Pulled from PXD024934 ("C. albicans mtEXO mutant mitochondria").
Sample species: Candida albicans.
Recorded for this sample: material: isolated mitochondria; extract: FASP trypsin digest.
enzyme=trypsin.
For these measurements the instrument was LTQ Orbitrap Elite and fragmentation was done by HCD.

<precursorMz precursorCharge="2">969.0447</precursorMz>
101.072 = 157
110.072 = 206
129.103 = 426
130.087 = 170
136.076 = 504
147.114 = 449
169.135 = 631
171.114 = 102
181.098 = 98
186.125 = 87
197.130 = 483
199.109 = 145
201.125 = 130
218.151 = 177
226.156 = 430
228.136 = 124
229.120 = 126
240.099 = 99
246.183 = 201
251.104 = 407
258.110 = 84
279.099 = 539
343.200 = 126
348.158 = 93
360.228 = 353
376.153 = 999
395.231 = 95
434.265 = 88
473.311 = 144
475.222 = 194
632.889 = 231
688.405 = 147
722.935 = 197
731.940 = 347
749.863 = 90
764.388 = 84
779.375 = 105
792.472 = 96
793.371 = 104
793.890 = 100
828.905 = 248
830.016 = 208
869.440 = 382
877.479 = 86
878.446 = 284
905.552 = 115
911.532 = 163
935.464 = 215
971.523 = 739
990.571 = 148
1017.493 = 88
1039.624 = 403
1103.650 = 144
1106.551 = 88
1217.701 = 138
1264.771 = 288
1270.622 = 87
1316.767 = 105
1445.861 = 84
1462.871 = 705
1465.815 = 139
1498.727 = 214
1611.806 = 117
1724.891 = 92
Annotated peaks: 147.114 y(1); 246.183 y(2); 360.228 y(3); 473.311 y(4); 1039.624 y(9); 1264.771 y(11); 632.889 y(11)^2; 1462.871 y(13); 731.940 y(13)^2; 911.532 y(16)^2; 279.099 b(2); 376.153 b(3); 475.222 b(4); 129.103 y(1)-H2O; 130.087 y(1)-NH3; 343.200 y(3)-NH3; 722.935 y(13)-H2O^2; 251.104 a(2); 348.158 a(3); 169.135 internal PV-CO; 171.114 internal PT-CO; 181.098 internal PT-H2O; 197.130 internal PV; 199.109 internal PT; 226.156 internal PK; 228.136 internal IN; 395.231 internal PVPT; 136.076 immonium Y
Candidates, best first:
* DYPVPTPKPNELLINVK, near certain, 99%
Monoisotopic mass: 1936.0670 Da; Intensity explained: 62%; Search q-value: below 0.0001; Source protein: alcohol dehydrogenase (ADH2, A0A8H6EZS6); Location: 25-41; Precursor neutral mass: 1936.075 Da